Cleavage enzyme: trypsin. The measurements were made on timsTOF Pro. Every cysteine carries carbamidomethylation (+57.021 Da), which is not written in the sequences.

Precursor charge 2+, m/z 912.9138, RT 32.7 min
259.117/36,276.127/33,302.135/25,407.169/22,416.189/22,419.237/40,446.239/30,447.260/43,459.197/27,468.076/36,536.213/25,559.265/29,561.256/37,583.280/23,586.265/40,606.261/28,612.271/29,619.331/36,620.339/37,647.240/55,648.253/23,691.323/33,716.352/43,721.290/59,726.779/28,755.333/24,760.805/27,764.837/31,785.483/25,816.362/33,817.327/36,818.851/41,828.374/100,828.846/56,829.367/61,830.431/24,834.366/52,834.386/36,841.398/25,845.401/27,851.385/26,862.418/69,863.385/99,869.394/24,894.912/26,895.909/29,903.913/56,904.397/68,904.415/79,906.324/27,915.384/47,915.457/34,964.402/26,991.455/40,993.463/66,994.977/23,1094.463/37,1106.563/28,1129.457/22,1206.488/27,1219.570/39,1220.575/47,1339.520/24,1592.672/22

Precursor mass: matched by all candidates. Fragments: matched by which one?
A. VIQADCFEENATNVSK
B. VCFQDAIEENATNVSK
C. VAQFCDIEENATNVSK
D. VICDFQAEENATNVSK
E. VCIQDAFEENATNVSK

Final answer: C, VAQFCDIEENATNVSK. The matched b and y ions number 7 for A, 9 for B, 11 for C, 7 for D and 7 for E.

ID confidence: 99%
Peak identities:
ion	m/z
y15(2+)	863.385
parent-NH3(2+)	904.415
y8	862.418
b6	721.290
parent-H2O(2+)	903.913
y11 iso1	1220.575
y4	447.260
y7-NH3	716.352
y14-H2O(2+)	818.851
y9	991.455
y11	1219.570
y6	619.331
b7	834.386
b7-H2O	816.362
b4	446.239
b5	606.261
y8-NH3	845.401
b10	1206.488
internal-FCDI	536.213
y13-NH3(2+)	755.333